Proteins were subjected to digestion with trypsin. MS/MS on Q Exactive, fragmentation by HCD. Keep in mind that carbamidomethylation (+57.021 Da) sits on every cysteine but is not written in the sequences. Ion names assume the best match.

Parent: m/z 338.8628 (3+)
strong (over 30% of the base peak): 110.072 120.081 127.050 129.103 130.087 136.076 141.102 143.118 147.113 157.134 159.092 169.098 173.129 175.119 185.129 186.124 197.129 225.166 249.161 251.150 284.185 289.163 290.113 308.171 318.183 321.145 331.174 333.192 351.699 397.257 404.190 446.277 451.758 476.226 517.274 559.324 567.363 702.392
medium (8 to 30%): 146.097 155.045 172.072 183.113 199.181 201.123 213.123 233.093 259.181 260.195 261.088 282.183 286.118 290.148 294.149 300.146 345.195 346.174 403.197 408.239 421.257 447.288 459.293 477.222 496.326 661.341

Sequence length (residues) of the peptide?
Number of residues: 9.

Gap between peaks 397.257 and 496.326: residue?
The observed gap, 99.069, agrees with the residue mass of valine (V), 99.068.

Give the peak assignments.
| m/z | ion |
|---|---|
| 110.072 | imm H |
| 129.103 | y1-18 |
| 130.087 | y1-17 |
| 136.076 | imm Y |
| 147.113 | y1 |
| 155.045 | b2-17 |
| 172.072 | b2 |
| 260.195 | y2 |
| 284.185 | y5^2+ |
| 308.171 | internal AVH |
| 397.257 | y3 |
| 421.257 | internal IAVH |
| 496.326 | y4 |
| 567.363 | y5 |

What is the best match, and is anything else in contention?
GNYIAVHLK - 0.99

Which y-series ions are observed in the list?
y1, y2, y3, y4 and y5.

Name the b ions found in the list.
b2.

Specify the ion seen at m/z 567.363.
m/z 567.363 is labelled y5, which refers to the last 5 residues (AVHLK), charge 1+.